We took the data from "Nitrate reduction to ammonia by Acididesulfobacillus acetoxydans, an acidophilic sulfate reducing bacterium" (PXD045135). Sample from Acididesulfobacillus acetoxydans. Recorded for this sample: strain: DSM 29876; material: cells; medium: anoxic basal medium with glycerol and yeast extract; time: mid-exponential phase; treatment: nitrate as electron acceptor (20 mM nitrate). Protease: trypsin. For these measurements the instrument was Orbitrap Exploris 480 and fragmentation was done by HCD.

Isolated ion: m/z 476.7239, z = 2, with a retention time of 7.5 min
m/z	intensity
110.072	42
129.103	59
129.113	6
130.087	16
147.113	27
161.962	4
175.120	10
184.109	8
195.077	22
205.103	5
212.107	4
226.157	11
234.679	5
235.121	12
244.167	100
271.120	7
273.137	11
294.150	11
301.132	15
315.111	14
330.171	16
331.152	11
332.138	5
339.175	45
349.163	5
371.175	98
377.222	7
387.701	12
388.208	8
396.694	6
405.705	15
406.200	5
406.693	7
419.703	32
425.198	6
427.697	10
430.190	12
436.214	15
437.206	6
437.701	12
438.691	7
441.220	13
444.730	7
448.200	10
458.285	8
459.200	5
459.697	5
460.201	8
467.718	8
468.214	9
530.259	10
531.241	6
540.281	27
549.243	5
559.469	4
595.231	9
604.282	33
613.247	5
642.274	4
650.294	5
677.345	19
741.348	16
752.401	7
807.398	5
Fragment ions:
| m/z | ion |
|---|---|
| 147.113 | y1 +K |
| 294.150 | y2 +M(+15.99) |
| 441.220 | y3 +F |
| 604.282 | y4 +Y |
| 741.348 | y5 +H |
| 371.175 | y5++ |
| 419.703 | y6++ +P |
| 212.107 | b2 +NP |
| 349.163 | b3 +H |
| 129.103 | y1-H2O |
| 130.087 | y1-NH3 |
| 377.222 | y3-CH4SO |
| 540.281 | y4-CH4SO |
| 677.345 | y5-CH4SO |
| 339.175 | y5-CH4SO++ |
| 387.701 | y6-CH4SO++ |
| 195.077 | b2-NH3 |
| 331.152 | b3-H2O |
| 332.138 | b3-NH3 |
| 642.274 | b5-NH3 |
| 184.109 | a2 |
| 467.718 | precursor-H2O++ |
| 468.214 | precursor-NH3++ |
| 448.200 | internal HYF |
| 110.072 | imm(H) |
Rank 1: NPHYFM(+15.99)K [secure, 99%]
Mods: oxidation on M6; Bonds covered: 6 of 6; Protein match: Periplasmic oligopeptide-binding protein (DEACI_1014, A0A8S0WWL1); Protein positions: 251-257; Protein's organism: Acididesulfobacillus acetoxydans; Order not fixed by the main ion series: none